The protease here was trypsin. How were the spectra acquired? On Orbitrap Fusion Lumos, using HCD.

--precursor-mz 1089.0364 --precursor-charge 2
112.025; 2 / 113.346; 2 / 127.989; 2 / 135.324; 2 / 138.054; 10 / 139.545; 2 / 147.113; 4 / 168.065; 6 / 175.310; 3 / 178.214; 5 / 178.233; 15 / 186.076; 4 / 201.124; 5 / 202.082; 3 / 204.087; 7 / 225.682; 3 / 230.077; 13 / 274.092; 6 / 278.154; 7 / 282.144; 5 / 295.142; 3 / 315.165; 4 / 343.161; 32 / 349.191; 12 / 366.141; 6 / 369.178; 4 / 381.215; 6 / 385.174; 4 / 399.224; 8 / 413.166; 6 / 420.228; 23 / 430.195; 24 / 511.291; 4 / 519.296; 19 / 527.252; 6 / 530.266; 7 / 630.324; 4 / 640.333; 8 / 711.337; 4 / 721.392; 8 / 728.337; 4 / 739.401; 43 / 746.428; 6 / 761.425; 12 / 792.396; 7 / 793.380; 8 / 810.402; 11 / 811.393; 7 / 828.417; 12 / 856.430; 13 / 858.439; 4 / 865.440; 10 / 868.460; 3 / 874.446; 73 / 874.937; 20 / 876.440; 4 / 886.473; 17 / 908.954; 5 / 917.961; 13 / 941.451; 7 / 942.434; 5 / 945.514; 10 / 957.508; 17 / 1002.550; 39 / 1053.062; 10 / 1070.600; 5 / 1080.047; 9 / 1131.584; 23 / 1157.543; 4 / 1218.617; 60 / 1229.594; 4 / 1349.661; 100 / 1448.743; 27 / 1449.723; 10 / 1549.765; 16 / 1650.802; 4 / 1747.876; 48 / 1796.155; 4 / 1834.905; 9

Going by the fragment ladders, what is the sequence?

The precursor ion at m/z 1089.0364 carries charge 2+, so its neutral mass is 2176.058 Da.

The y ladder begins at 19.018 (water plus a proton) and is read from the C-terminus:
y1 147.113: +128.095 = K
y2 278.154: +131.041 = M
y3 349.191: +71.037 = A
y4 420.228: +71.037 = A
y5 519.296: +99.068 = V
y7 746.428: +227.132 = maybe A + R, or L/I + N, or Q + V; order not shown
y9 945.514: +199.086 = maybe A + Q; order not shown
y10 1002.550: +57.036 = G
y11 1131.584: +129.034 = E
y12 1218.617: +87.033 = S
y13 1349.661: +131.044 = M
y14 1448.743: +99.082 = V
y? 1747.876: +299.133 = an unassigned stretch
y? 1834.905: +87.029 = S
Gap from the last y ion to MH+: 342.16 = maybe R + W; order not shown

The b ladder begins at 1.007 (a proton) and is read from the N-terminus:
b2 230.077: +229.070 = maybe D + N; order not shown
b3 343.161: +113.084 = L/I
b4 430.195: +87.034 = S
b5 527.252: +97.057 = P
b? 828.417: +301.165 = an unassigned stretch

Across the two ladders, b 527.252 to the complement of y 1448.743: 202.08 = maybe A + M, or D + S, or T + T; order not shown

Together the steps give (229.070 Da)LSP(202.08 Da)VMSEG(199.086 Da)(227.132 Da)VAAMK, with each open stretch written as its mass. Leu and Ile weigh the same, so both are written L.

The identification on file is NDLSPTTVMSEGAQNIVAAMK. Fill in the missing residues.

ND weighs 229.070, for the gap of 229.070.
TT weighs 202.095, for the gap of 202.08.
AQ weighs 199.096, for the gap of 199.086.
NI weighs 227.127, for the gap of 227.132.
Peptide mass: 2176.050 Da (calculated).

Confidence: very strong
Annotation: y1 (147.113), internal LS (201.124), a2 (202.082), b2 (230.077), y2 (278.154), a3 (315.165), b3 (343.161), y3 (349.191), internal LSPT (399.224), b4-NH3 (413.166), y4 (420.228), b4 (430.195), y5 (519.296), b5 (527.252), internal PTTVM (530.266), b7-H2O (711.337), y7 (746.428), b8-H2O (810.402), b8-NH3 (811.393), b8 (828.417), y17-H2O(2+) (865.440), y17(2+) (874.446), y18-H2O(2+) (908.954), y18(2+) (917.961), b9-H2O (941.451), b9-NH3 (942.434), y9 (945.514), y10 (1002.550), prec-H2O(2+) (1080.047), y11 (1131.584), y12 (1218.617), y13 (1349.661), y14 (1448.743), y15 (1549.765), y16 (1650.802), y17 (1747.876), y18 (1834.905)